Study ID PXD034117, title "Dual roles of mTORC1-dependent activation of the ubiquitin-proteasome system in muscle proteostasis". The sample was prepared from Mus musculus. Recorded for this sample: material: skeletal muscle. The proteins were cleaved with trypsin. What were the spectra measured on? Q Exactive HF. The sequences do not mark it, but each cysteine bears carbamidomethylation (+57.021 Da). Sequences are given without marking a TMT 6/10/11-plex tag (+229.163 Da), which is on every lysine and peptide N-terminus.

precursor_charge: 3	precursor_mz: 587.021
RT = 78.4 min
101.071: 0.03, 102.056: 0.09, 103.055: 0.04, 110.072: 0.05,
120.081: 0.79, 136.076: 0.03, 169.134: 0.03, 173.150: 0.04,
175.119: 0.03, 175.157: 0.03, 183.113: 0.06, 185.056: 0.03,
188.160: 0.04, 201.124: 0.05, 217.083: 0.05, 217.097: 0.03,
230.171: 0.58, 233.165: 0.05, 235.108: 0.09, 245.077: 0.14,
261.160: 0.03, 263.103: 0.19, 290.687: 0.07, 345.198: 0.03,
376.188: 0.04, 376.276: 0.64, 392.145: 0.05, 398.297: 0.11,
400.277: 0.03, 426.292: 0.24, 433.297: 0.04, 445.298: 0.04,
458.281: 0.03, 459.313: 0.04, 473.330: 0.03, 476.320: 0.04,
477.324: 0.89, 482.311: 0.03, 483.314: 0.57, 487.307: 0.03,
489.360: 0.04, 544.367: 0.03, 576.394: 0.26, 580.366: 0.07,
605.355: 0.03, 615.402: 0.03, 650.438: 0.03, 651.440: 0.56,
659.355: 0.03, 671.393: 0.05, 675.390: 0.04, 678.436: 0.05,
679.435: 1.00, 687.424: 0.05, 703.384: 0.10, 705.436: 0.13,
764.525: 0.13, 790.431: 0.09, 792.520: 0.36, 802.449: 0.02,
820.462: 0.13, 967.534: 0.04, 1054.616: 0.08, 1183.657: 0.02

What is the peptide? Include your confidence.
{"PVGPVIFDEVTK": "confident"}

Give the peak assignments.
102.056	immonium E
120.081	immonium F
183.113	int VT-H2O
201.124	int VT
217.083	int DE-CO
230.171	cleaved tag
233.165	int IF-CO
235.108	int FD-CO
245.077	int DE
261.160	int IF
263.103	int FD
376.188	int IFD
376.276	y1
392.145	int FDE
398.297	a2
426.292	b2
459.313	y2-H2O
477.324	y2
483.314	b3
576.394	y3
580.366	b4
651.440	a5
679.435	b5
687.424	y4-H2O
705.436	y4
764.525	a6
792.520	b6
802.449	y5-H2O
820.462	y5
967.534	y6
1054.616	b8
1183.657	b9